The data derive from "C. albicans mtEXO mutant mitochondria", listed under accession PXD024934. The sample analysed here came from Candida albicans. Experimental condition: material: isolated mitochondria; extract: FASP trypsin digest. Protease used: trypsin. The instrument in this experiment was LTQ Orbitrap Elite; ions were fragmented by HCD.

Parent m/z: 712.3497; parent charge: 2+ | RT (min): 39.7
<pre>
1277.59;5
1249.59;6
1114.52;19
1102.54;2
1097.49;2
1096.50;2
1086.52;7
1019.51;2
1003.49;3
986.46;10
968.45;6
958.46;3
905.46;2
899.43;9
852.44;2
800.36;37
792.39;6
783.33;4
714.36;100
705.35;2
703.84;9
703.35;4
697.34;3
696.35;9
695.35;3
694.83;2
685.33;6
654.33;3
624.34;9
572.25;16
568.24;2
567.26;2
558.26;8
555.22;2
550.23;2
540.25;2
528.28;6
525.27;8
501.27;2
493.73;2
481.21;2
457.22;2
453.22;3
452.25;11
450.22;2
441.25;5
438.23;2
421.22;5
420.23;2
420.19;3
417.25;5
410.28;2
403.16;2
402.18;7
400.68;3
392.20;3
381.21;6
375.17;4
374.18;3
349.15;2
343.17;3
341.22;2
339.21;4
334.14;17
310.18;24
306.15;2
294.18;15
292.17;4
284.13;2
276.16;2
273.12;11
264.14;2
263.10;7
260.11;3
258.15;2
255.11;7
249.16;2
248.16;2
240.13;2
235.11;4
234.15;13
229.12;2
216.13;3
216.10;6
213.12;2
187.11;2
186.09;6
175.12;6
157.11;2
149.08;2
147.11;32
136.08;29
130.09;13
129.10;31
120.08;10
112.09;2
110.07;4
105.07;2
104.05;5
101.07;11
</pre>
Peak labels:
m/z 147.11: y1 +K
m/z 310.18: y2 +Y
m/z 438.23: y3 +Q
m/z 525.27: y4 +S
m/z 624.34: y5 +V
m/z 852.44: y7 +ID
m/z 343.17: b3 +RGE
m/z 457.22: b4 +N
m/z 572.25: b5 +D
m/z 685.33: b6 +I
m/z 800.36: b7 +D
m/z 400.68: b7^2
m/z 899.43: b8 +V
m/z 450.22: b8^2
m/z 986.46: b9 +S
m/z 493.73: b9^2
m/z 1114.52: b10 +Q
m/z 1277.59: b11 +Y
m/z 129.10: y1-H2O
m/z 130.09: y1-NH3
m/z 292.17: y2-H2O
m/z 420.23: y3-H2O
m/z 421.22: y3-NH3
m/z 1249.59: y11-H2O
m/z 555.22: b5-NH3
m/z 783.33: b7-NH3
m/z 968.45: b9-H2O
m/z 1096.50: b10-H2O
m/z 1097.49: b10-NH3
m/z 958.46: a9
m/z 1086.52: a10
m/z 703.35: parent-H2O^2
m/z 703.84: parent-NH3^2
m/z 101.07: imm Q
m/z 112.09: imm R-NH3
m/z 136.08: imm Y
Matches:
1. RGENDIDVSQYK	secure
Calculated monoisotopic mass: 1422.6739 Da
Protein's organism: Candida albicans
Observed mass: 1422.685 Da